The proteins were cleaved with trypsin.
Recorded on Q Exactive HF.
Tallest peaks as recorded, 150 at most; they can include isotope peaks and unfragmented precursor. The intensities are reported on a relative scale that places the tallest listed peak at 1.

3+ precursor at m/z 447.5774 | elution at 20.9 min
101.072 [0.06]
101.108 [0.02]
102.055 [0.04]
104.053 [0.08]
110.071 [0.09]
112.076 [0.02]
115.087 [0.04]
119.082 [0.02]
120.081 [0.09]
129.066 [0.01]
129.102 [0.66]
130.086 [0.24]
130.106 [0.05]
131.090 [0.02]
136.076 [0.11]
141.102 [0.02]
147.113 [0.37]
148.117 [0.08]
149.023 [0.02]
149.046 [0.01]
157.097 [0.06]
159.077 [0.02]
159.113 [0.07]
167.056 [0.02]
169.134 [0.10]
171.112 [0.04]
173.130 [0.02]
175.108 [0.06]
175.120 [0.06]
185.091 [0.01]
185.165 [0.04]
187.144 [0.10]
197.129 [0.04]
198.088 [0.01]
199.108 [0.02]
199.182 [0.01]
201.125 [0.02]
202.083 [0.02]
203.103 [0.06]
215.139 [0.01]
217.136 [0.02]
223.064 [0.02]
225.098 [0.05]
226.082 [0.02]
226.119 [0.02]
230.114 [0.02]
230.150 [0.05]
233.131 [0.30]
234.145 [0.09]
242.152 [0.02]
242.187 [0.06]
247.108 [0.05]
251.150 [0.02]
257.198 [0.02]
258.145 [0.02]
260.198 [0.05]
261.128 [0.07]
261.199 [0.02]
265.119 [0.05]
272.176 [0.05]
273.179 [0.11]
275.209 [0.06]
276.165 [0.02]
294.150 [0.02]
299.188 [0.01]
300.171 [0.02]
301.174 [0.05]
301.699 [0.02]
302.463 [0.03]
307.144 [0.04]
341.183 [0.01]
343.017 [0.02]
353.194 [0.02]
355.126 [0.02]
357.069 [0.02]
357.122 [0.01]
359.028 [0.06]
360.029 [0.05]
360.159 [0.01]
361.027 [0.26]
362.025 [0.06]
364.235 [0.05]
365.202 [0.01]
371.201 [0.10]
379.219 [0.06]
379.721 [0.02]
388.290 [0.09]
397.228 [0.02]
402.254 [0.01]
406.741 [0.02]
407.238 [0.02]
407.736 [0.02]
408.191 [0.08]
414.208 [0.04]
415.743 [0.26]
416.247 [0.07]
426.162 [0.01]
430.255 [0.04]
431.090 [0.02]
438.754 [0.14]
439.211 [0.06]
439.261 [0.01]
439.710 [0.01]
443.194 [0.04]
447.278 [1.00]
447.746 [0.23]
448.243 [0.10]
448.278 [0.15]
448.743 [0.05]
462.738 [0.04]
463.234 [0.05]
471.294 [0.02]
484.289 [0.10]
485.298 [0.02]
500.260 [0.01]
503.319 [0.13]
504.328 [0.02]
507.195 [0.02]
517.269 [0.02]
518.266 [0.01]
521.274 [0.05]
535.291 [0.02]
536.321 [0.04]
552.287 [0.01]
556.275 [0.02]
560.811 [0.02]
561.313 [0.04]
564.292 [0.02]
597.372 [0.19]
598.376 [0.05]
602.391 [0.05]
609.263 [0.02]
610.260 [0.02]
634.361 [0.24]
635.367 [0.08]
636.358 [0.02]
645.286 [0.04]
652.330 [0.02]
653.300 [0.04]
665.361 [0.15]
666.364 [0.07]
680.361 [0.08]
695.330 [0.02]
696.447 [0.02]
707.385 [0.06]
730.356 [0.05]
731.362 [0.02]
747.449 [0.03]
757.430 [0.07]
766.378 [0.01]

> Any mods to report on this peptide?
No reportable modification.

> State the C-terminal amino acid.
That is lysine (K).

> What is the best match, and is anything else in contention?
TTQENAVIIHSK, probability 0.99

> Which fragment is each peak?
147.113,y1+
234.145,y2+
371.201,y3+
484.289,y4+
597.372,y5+
299.188,y5++
696.447,y6+
203.103,b2+
645.286,b6+
129.102,y1-H2O+
130.086,y1-NH3+
353.194,y3-H2O+
560.811,y10-H2O++
185.091,b2-H2O+
175.108,a2+
101.072,imm(Q)
101.108,imm(K)
102.055,imm(E)
110.071,imm(H)
130.106,y1-H2O+ M+1
131.090,y1-NH3+ M+1
148.117,y1+ M+1
598.376,y5+ M+1

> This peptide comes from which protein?
Neurexin-4 (A0A7M7Q7P0), residues 811 to 822.

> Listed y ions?
y1, y2, y3, y4, y5 and y6.

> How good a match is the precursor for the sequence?
The calculated m/z equals 447.5771; accordingly, the error equals +0.6 ppm.

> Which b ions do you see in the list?
b2 and b6.